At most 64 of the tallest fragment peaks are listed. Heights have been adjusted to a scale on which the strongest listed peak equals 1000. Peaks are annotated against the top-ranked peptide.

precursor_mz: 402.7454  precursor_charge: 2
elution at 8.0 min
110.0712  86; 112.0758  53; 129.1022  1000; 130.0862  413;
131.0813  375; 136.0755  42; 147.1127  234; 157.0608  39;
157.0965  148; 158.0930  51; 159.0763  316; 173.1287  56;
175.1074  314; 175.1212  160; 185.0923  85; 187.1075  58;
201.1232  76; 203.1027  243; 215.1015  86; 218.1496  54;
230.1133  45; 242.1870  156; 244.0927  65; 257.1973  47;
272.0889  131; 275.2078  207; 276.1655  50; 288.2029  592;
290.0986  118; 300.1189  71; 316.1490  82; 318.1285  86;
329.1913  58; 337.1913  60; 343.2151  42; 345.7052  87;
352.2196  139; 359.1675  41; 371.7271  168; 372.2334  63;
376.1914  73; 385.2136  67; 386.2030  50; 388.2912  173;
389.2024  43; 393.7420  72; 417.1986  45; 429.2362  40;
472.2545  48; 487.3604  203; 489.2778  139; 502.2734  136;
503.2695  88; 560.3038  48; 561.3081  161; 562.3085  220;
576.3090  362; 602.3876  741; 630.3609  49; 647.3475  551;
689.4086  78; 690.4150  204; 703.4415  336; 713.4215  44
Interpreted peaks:
147.1127 y1+ +K
275.2078 y2+ +K
388.2912 y3+ +L
487.3604 y4+ +V
602.3876 y5+ +D
703.4415 y6+ +T
352.2196 y6++
203.1027 b2+ +TT
318.1285 b3+ +D
417.1986 b4+ +V
129.1022 y1-H2O+
130.0862 y1-NH3+
257.1973 y2-H2O+
343.2151 y6-H2O++
185.0923 b2-H2O+
300.1189 b3-H2O+
175.1074 a2+
389.2024 a4+
393.7420 precursor-H2O++
316.1490 int TDV
429.2362 int TDVL
Possible sequences: {"TTDVLKK": "99%"}
Mods: none
Elemental formula: C35H65N9O12
Theoretical neutral mass: 803.4753 Da
Precursor error: +1.2 ppm
Intensity explained: 45%
Neutral mass: 803.476 Da
Order not shown by the fragments: none
Another precursor seems to contribute: SAASLNSR [z=2] - b2+ 159.0763, b3+ 230.1133, y3+ 376.1914, y4+ 489.2778, y5+ 576.3090, y6+ 647.3475

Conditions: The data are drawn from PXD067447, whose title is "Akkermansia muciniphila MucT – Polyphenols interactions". Source organism: Akkermansia muciniphila ATCC BAA-835. Recorded for this sample: strain: MucT (ATCC BAA-835); material: cells; medium: basal medium; treatment: vehicle control; time: 21 h. The proteins were cleaved with trypsin. Fragmentation by HCD; spectra measured on Orbitrap Exploris 480.